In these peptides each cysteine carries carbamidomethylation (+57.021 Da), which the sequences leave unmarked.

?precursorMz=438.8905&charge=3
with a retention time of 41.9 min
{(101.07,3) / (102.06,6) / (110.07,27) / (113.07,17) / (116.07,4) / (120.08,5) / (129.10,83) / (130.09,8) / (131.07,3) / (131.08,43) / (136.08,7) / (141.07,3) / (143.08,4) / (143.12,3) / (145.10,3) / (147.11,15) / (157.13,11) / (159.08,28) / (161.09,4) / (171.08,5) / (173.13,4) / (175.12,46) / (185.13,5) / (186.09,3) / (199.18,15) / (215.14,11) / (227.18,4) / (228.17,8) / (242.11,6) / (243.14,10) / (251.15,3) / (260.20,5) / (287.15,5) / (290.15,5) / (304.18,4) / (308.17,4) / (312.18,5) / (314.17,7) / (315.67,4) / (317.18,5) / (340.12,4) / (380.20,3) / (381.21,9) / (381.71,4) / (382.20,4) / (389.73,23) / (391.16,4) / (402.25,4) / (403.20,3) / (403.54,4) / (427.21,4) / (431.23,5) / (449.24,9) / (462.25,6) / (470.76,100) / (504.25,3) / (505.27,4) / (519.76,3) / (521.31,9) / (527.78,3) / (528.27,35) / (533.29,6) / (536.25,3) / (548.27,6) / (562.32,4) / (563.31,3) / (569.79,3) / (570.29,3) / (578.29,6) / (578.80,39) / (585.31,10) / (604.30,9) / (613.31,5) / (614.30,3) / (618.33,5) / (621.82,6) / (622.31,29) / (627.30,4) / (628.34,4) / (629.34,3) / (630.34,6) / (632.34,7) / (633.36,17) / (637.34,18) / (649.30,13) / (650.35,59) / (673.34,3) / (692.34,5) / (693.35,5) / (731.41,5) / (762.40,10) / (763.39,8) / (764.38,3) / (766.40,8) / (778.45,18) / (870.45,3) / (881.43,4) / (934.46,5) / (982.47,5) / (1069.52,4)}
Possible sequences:
- ASTN(+0.98)FRPLHDR - 0.99
Modified residues: deamidation on N4 | Formula: C56H87N19O18 | Monoisotopic mass: 1313.6476 Da | Explained intensity: 40% | Cleavages seen: 8 of 10 | Taxon: Rhizobium leguminosarum | Precursor neutral mass: 1313.650 Da
Explained peaks:
mz,ion
470.76,y7(2+)
175.12,y1
131.08,a2
578.80,y9(2+)
528.27,y8(2+)
622.31,y10(2+)
159.08,b2
110.07,immonium H
637.34,y5
462.25,y7-NH3(2+)
242.11,b3-H2O
613.31,y10-H2O(2+)
120.08,immonium F
290.15,y2
427.21,y3
569.79,y9-H2O(2+)
870.45,b8-H2O
519.76,y8-NH3(2+)
141.07,b2-H2O
504.25,b9-H2O(2+)
570.29,y9-NH3(2+)

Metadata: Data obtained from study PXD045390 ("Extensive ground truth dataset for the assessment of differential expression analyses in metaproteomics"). Digestion protease: trypsin. The fragmentation method was HCD, and the measurements were made on Orbitrap Exploris 480.